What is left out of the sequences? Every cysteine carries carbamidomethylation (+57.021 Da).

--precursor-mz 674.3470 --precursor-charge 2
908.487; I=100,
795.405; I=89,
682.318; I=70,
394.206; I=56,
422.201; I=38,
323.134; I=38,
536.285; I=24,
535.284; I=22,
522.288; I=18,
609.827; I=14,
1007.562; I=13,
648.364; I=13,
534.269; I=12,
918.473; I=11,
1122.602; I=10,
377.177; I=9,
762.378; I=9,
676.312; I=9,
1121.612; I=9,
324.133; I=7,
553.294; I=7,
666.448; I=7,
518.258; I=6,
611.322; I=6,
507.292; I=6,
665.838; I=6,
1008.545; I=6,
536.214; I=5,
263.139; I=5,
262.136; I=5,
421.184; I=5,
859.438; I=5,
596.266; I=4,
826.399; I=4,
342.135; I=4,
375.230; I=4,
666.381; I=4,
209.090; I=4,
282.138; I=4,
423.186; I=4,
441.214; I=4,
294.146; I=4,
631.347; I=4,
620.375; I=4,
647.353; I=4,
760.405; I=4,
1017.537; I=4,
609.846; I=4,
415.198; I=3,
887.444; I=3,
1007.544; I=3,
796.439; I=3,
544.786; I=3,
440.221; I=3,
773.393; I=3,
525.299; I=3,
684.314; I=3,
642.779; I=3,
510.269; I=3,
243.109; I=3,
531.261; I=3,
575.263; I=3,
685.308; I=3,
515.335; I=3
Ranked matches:
#1 EPNVLICFIDK - very strong, 99%
Mods: only the fixed ones
Matched intensity: 64%
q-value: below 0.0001
Taxon: Homo sapiens
Neutral mass: 1346.679 Da
Order not fixed by the main ion series: D10-K11
Assignments: b2-18 209.090 | y2 262.136 | b3-18 323.134 | y3 375.230 | b4-18 422.201 | b4-17 423.186 | b4 440.221 | y4 522.288 | a5 525.299 | internal LICF 534.269 | b5-18 535.284 | internal CFID 536.214 | b5 553.294 | y10^2 609.827 | b6-18 648.364 | p-17^2 665.838 | b6 666.381 | y5 682.318 | y6 795.405 | b7 826.399 | y7 908.487 | y8 1007.562 | y9 1121.612

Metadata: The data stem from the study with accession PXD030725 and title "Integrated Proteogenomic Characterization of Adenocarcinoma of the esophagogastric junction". Source organism: Homo sapiens. Sample details: material: esophagogastric junction tissue. The peptides result from digestion with trypsin. Instrument: autoflex.